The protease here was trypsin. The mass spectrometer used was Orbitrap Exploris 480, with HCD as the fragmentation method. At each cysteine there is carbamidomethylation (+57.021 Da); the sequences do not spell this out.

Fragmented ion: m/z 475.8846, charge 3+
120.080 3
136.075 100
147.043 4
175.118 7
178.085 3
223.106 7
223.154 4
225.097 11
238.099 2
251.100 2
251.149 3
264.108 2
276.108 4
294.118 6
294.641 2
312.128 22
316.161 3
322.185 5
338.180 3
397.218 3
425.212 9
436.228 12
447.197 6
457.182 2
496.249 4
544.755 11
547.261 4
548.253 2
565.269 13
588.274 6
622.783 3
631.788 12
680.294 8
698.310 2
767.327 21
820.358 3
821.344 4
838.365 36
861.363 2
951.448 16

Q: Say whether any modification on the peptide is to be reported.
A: No, there is none to report.

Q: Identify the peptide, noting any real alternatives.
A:
  YSSHIASDENFR (high, 99%)

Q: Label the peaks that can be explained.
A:
  175.118 y_1
  322.185 y_2
  436.228 y_3
  565.269 y_4
  680.294 y_5
  767.327 y_6
  838.365 y_7
  951.448 y_8
  544.755 y_9^2
  631.788 y_11^2
  251.100 b_2
  238.099 b_4^2
  588.274 b_5
  294.641 b_5^2
  861.363 b_8
  547.261 y_4-H2O
  820.358 y_7-H2O
  821.344 y_7-NH3
  622.783 y_11-H2O^2
  457.182 b_4-H2O
  223.106 a_2
  223.154 HI-CO internal
  225.097 SH internal
  251.149 HI internal
  294.118 SSH-H2O internal
  312.128 SSH internal
  338.180 SHI internal
  425.212 SSHI internal
  120.080 Imm-F
  136.075 Imm-Y

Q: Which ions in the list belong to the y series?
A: y1, y2, y3, y4, y5, y6, y7, y8, y9 and y11.